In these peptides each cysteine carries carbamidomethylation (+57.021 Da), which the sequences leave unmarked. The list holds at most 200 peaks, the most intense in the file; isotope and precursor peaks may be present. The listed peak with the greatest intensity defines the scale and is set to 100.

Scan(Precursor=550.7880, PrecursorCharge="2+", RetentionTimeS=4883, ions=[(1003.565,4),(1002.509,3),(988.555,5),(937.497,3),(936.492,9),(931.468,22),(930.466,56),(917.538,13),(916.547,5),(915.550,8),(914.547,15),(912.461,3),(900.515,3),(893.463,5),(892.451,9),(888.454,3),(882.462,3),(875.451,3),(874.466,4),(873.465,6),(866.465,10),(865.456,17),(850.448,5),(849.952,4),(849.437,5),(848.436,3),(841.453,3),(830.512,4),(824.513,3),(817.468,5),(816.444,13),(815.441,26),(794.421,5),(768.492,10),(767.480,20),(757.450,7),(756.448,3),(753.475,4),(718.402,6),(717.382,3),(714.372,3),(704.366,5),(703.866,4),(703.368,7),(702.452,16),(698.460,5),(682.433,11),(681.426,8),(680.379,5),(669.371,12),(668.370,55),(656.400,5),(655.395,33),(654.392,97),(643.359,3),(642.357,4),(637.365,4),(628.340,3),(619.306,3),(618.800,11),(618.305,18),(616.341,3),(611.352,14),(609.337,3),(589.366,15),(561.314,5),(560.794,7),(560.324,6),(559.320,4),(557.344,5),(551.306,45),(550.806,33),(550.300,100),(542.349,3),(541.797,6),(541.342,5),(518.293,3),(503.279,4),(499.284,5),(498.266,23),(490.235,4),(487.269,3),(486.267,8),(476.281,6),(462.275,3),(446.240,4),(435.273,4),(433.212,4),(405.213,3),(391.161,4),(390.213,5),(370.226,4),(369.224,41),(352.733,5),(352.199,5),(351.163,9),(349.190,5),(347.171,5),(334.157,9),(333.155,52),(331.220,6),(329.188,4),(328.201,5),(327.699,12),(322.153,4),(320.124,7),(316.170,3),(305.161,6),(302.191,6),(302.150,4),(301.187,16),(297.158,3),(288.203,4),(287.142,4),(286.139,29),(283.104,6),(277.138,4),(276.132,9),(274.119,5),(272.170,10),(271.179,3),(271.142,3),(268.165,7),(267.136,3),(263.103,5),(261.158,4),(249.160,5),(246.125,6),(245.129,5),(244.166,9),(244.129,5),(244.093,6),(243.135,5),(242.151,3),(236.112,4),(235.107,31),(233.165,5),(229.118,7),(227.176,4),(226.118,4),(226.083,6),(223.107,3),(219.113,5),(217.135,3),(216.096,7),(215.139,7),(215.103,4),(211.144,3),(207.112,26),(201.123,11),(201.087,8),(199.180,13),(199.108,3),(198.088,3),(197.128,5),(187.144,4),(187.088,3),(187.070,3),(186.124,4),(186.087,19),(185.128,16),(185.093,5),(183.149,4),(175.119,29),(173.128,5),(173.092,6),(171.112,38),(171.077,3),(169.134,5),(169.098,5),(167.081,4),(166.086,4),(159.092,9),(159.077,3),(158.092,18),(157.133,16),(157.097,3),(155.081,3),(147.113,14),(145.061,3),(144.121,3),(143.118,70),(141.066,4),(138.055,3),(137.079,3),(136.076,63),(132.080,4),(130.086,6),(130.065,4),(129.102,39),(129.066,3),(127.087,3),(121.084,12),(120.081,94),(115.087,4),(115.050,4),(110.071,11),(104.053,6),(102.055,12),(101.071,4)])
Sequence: AVDFGIEPPR [very high]
PTMs: none | Mass error: -4.3 ppm | Intensity explained: 29% | Cleavages seen: 8 of 9 | Residues the ladder does not order: A1-V2
Annotation:
102.055	immonium E
120.081	immonium F
121.084	immonium F 13C
143.118	a2
144.121	a2 13C
158.092	y1-NH3
171.112	b2
175.119	y1
272.170	y2
286.139	b3
287.142	b3 13C
320.124	int DFG
352.199	y3-NH3
369.224	y3
370.226	y3 13C
405.213	a4
433.212	b4
498.266	y4
611.352	y5
668.370	y6
669.371	y6 13C
815.441	y7
816.444	y7 13C
912.461	y8-H2O
930.466	y8
931.468	y8 13C

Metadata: The proteins had been digested by trypsin. Peptides were fragmented with HCD and the spectra were recorded on Orbitrap Exploris 480.